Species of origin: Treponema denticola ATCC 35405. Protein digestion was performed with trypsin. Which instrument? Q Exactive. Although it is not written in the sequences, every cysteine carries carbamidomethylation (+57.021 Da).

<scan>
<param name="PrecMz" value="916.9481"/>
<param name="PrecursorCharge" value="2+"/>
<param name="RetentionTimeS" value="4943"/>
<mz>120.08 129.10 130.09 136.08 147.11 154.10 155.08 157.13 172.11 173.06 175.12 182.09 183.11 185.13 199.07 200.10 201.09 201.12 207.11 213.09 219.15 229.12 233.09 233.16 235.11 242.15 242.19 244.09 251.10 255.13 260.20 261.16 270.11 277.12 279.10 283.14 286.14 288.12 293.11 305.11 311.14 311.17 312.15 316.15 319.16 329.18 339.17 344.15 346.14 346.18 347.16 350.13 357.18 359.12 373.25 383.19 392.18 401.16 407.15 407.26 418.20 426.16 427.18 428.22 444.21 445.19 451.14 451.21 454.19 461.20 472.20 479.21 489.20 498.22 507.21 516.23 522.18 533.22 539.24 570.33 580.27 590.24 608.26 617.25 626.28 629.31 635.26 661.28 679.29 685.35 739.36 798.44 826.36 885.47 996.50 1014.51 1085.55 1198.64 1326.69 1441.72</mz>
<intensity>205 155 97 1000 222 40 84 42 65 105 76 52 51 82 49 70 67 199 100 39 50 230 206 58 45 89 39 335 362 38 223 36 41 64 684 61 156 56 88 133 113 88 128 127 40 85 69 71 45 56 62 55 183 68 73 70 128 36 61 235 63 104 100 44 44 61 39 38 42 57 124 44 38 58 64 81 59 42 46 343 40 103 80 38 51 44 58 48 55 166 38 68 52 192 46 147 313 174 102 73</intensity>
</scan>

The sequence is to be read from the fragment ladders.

The precursor is at m/z 916.9481, its charge is 2+, and its neutral mass is 1831.882 Da.

y ions read from the C-terminal end; the starting point is water plus a proton (19.018):
y1 147.11: +128.09 = K
y2 260.20: +113.09 = L/I
y3 407.26: +147.06 = F
y4 570.33: +163.07 = Y
y5 685.35: +115.02 = D
y6 798.44: +113.09 = L/I
y7 885.47: +87.03 = S
y8 1014.51: +129.04 = E
y9 1085.55: +71.04 = A
y10 1198.64: +113.09 = L/I
y 1326.69: +128.05 = maybe Q, or A + G; order not shown
y 1441.72: +115.03 = D
MH+ minus the last y ion: 391.17 = a gap (residues unknown)

b-ion ladder, read starting at the N-terminus, from a single proton (1.007):
b2 279.10: +278.09 = maybe D + Y, or F + M, or M + M(+15.99); order not shown
b3 392.18: +113.08 = L/I
b4 507.21: +115.03 = D
b 635.26: +128.05 = maybe Q, or A + G; order not shown

Combined: <278.09>LD<128.05>LAESLDYFLK. These steps give only the mass of each gap. Leu and Ile weigh the same, so both are written L.

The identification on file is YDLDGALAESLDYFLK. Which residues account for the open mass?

The gap of 278.09 is YD, calculated 278.090.
The gap of 128.05 is GA, calculated 128.059.
Peptide mass: 1831.888 Da (calculated).

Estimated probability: 0.99
Ions assigned:
m/z 147.11: y1
m/z 260.20: y2
m/z 407.26: y3
m/z 570.33: y4
m/z 685.35: y5
m/z 798.44: y6
m/z 885.47: y7
m/z 1014.51: y8
m/z 1085.55: y9
m/z 1198.64: y10
m/z 1326.69: y12
m/z 1441.72: y13
m/z 279.10: b2
m/z 392.18: b3
m/z 507.21: b4
m/z 635.26: b6
m/z 129.10: y1-H2O
m/z 130.09: y1-NH3
m/z 242.19: y2-H2O
m/z 996.50: y8-H2O
m/z 489.20: b4-H2O
m/z 617.25: b6-H2O
m/z 251.10: a2
m/z 479.21: a4
m/z 157.13: internal-AL-CO
m/z 173.06: internal-DG
m/z 183.11: internal-SL-H2O
m/z 185.13: internal-AL
m/z 201.09: internal-AE
m/z 201.12: internal-SL
m/z 229.12: internal-DL
m/z 233.16: internal-FL-CO
m/z 242.15: internal-GAL
m/z 244.09: internal-DGA
m/z 261.16: internal-FL
m/z 270.11: internal-AES-H2O
m/z 283.14: internal-YF-CO
m/z 286.14: internal-LDG
m/z 288.12: internal-AES
m/z 311.14: internal-YF
m/z 316.15: internal-SLD
m/z 344.15: internal-DLD
m/z 357.18: internal-LDGA
m/z 445.19: internal-ESLD
m/z 120.08: imm(F)
m/z 136.08: imm(Y)